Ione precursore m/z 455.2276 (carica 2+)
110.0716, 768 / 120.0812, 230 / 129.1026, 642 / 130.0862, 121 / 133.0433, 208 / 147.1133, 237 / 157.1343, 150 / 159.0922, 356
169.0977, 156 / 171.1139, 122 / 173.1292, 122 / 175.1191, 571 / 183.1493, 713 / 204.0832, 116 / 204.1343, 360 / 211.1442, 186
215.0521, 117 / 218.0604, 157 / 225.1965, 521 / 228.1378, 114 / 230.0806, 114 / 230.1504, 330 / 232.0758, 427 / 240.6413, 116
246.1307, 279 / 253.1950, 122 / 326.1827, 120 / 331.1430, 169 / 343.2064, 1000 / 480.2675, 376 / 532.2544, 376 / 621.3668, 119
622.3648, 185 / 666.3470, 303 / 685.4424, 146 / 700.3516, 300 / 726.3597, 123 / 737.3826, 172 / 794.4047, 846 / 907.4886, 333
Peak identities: y1+ at 147.1133, y5+ at 621.3668, b2+ at 218.0604, y1-H2O+ at 129.1026, y1-NH3+ at 130.0862, a1+ at 133.0433
First choice: C[+57.0215]GAPYTLK
Posterior probability: 90%
Calculated monoisotopic mass: 908.4426 Da | Error: -2.1 ppm | Share of listed intensity explained: 12% | Backbone bonds with an ion: 3 of 7 | From protein: Leukocyte elastase inhibitor (SERPINB1, Q1JPB0) | Protein positions: 79-86 | Observed mass: 908.441 Da | Order taken from the database: C1-G2, P4-L7

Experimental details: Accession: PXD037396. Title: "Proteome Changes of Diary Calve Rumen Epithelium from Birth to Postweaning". Sample species: Bos taurus. Conditions of this sample: strain: Holstein; material: rumen epithelium. The proteins had been digested by trypsin. Fragmentation was carried out by HCD, with Q Exactive HF as the instrument.